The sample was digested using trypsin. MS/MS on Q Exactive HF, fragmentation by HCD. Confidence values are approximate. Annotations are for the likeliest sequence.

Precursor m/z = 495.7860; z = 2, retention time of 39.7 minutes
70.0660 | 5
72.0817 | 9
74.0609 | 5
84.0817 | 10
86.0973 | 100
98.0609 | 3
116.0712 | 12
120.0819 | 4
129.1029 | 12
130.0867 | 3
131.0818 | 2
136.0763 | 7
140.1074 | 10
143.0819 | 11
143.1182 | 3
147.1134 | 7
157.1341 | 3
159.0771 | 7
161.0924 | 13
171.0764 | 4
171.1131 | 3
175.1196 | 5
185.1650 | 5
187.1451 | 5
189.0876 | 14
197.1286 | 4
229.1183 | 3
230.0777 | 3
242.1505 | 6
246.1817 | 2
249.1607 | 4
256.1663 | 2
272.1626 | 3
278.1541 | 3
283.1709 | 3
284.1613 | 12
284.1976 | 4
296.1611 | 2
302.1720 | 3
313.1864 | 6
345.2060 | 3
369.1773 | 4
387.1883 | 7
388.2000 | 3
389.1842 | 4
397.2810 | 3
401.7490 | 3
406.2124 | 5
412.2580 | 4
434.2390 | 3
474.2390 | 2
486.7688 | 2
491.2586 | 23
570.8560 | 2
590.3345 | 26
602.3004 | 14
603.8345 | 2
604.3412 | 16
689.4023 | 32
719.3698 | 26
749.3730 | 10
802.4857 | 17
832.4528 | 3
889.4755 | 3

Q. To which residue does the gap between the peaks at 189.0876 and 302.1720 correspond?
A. Spacing 113.0844 -> leucine or isoleucine (L/I), residue mass 113.0841.

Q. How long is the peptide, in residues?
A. Number of residues: 8.

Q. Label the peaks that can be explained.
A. 72.0817 immonium V, 74.0609 immonium T, 84.0817 immonium K-17, 86.0973 immonium L/I, 129.1029 y1-18, 130.0867 y1-17, 147.1134 y1, 161.0924 a2, 171.0764 b2-18, 189.0876 b2, 278.1541 y2, 284.1613 b3-18, 284.1976 int(VK[Propionyl]), 302.1720 b3, 313.1864 int(K[Propionyl]Q), 345.2060 y5(2+), 388.2000 y3-18, 389.1842 y3-17, 397.2810 int(IVK[Propionyl]), 401.7490 y6(2+), 406.2124 y3, 412.2580 int(VK[Propionyl]Q), 590.3345 y4, 689.4023 y5, 802.4857 y6

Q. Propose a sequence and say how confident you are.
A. STIVK[Propionyl]QMK
Assignment confidence: 90%

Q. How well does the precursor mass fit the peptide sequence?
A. The theoretical value, m/z 495.7863, yields a relative error of -0.5 ppm.

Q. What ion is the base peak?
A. You are looking at immonium L/I at m/z 86.0973, which corresponds to the immonium ion of leucine or isoleucine.